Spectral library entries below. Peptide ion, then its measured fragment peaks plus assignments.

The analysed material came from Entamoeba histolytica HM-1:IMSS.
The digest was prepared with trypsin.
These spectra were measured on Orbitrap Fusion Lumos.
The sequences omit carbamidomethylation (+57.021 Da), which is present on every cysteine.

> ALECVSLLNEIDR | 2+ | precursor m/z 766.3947
157.133 45 a2
169.097 4 VS-18 internal
171.113 2
175.119 23 y1
185.128 37 b2
187.107 2 VS internal
190.053 2
199.071 3
199.181 5
201.124 4 SL internal
215.139 3 LE-28 internal
227.176 6
232.112 9 CV-28 internal
240.134 3
243.134 4 LE internal
244.076 3
244.213 14
254.150 2
260.107 4 CV internal
262.086 2 EC-28 internal
272.070 8 EC-18 internal
273.120 2 y2-17
282.181 2
290.081 14 EC internal
290.146 6 y2
298.140 5
300.204 5
314.171 12 b3
331.198 4
343.144 2
347.138 3 CVS internal
353.218 3
357.177 3 LNE internal
369.177 3
371.139 4 ECV-18 internal
383.193 10
389.150 3 ECV internal
403.164 4 LEC internal
403.230 8 y3
428.287 16
431.160 2
440.159 3
458.172 3
474.201 6 b4
482.260 3
532.273 7 y4
545.276 2 a5
553.243 2
573.271 2 b5
629.291 2 y5-17
646.315 26 y5
759.398 36 y6
840.482 3
872.483 22 y7
914.497 2
942.493 3 y8-17
959.515 100 y8
1058.583 34 y9
1086.541 3
1187.590 2
1201.598 2 y10-17
1218.614 30 y10
1329.651 3 y11-18
1347.656 15 y11
Probability correct: 0.99

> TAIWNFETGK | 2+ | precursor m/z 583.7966
129.066 5
129.102 22 y1-18
130.086 6 y1-17
131.129 2
136.076 13
141.102 16
145.097 75 a2
147.113 10 y1
157.134 8
159.092 28 Imm-W
173.092 78 b2
173.129 5
175.119 4
186.124 4 y2-18
187.087 3
187.107 3 y2-17
187.144 3
197.128 18
204.135 12 y2
215.139 14
225.124 6
226.119 2
235.108 5
241.155 7
242.150 2
244.093 5
244.213 51
262.119 8 NF internal
263.103 3
270.193 3
272.176 11 IW-28 internal
277.118 3 FE internal
284.103 4
286.176 10 b3
295.143 2
300.172 8 IW internal
300.203 43
301.130 11 WN internal
305.182 27 y3
340.197 4
353.181 3
378.166 4 FET internal
391.161 7 NFE internal
397.292 3
414.214 4 IWN internal
416.215 8 y4-18
432.698 5 y7-17^2
434.225 15 y4
448.199 4 WNF internal
492.210 4 NFET internal
577.242 4 WNFE internal
581.293 23 y5
590.327 3
639.022 2
677.328 4 y6-18
678.303 6 y6-17
695.335 58 y6
706.306 3
845.396 3
863.405 5 y7-18
864.387 7 y7-17
881.414 100 y7
994.497 29 y8
1065.533 6 y9
Probability correct: 0.99

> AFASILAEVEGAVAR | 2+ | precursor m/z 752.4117
158.093 3 y1-17
159.077 4 AS internal
173.129 6 SI-28 internal
175.119 12 y1
183.113 3 SI-18 internal
191.118 27 a2
201.124 8 SI internal
213.087 5
219.113 48 b2
227.175 3 IL internal
228.134 4 GAV internal
244.213 24
246.156 4 y2
254.150 12 ASI-18 internal
270.194 4
272.161 5 ASI internal
287.175 4
288.134 6
290.150 16 b3
300.203 12
307.143 4
312.202 5
325.187 4
332.160 3
340.198 10
345.224 3 y3
358.212 5
359.171 34 b4-18
367.235 5
377.182 14 b4
401.218 11
403.235 3
416.263 4 y4
438.272 6
444.263 7
445.244 3
462.271 6 a5
467.175 6
472.255 17 b5-18
473.285 25 y5
490.267 6 b5
492.278 4
529.345 4
585.338 3 b6-18
596.215 4
602.326 18 y6
701.393 26 y7
709.301 5
750.315 5
771.471 5
808.369 6
812.423 5 y8-18
830.435 41 y8
886.499 3
901.472 88 y9
978.476 7
983.550 27
996.551 3 y10-18
1014.557 100 y10
1090.508 3
1096.619 9
1127.641 17 y11
1214.677 19 y12
1285.712 10 y13
Probability correct: 0.99

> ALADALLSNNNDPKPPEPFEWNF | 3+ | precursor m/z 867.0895
185.128 100 b2
200.071 14
217.133 29
221.092 28
226.155 65
227.103 21
234.124 16
245.129 35
246.076 50
256.166 35 b3
258.108 47 ADA internal
263.103 63 y2-17
280.129 79 y2
284.103 48
298.119 23
298.212 14 ALL internal
300.156 44 LAD internal
301.130 39
324.155 75 PPE internal
325.187 14
329.146 25
343.198 15 a4
353.182 15 b4-18
369.250 16
371.193 91 b4
374.171 60 EPF internal
397.208 14
414.235 28 a5
424.219 14 b5-18
432.156 30
439.255 17
442.230 93 b5
449.182 35 y3-17
466.208 18 y3
466.266 16
484.277 46
510.292 29
527.319 32 a6
545.195 27
549.303 37 PKPPE internal
555.314 92 b6
560.252 15 PFEW internal
568.275 16 PPEPF internal
658.277 20
668.396 31 b7
697.318 57 PPEPFE internal
793.425 15
839.372 21 y6
856.396 15
883.404 16
922.467 80
997.436 15
998.428 24
1093.487 29
1108.546 21
1145.495 15 y9-17
1162.519 39 y9
1195.567 41 b12-17
1206.572 22
1222.587 15
1223.579 32
1387.668 27 y11
1466.654 30
1579.744 17
Probability correct: 0.99